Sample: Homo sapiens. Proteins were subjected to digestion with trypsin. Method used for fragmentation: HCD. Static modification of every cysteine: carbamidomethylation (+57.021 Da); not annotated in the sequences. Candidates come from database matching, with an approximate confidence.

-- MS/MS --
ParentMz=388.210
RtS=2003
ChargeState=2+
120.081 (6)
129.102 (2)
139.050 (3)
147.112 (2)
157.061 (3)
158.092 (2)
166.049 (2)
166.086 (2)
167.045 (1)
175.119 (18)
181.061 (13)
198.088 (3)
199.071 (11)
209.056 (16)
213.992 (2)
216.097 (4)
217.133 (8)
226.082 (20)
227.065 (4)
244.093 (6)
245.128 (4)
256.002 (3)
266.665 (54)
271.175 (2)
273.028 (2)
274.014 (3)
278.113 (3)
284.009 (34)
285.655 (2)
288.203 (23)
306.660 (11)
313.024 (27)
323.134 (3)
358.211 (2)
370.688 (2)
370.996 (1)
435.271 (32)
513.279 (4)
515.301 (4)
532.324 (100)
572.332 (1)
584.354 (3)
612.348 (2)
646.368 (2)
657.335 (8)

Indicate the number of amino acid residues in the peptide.
Its length is 6 residues.

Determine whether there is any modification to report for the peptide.
No, none.

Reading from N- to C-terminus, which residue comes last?
Arginine, written R.

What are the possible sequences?
- ENPFLR, high, 98%

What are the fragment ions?
m/z 175.119: y1
m/z 288.203: y2
m/z 435.271: y3
m/z 532.324: y4
m/z 266.665: y4(2+)
m/z 646.368: y5
m/z 244.093: b2
m/z 158.092: y1-NH3
m/z 271.175: y2-NH3
m/z 515.301: y4-NH3
m/z 226.082: b2-H2O
m/z 227.065: b2-NH3
m/z 323.134: b3-H2O
m/z 216.097: a2
m/z 217.133: int. PF-CO
m/z 245.128: int. PF
m/z 358.211: int. PFL
m/z 120.081: immonium F

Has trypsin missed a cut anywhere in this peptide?
Zero.

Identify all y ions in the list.
y1, y2, y3, y4 and y5.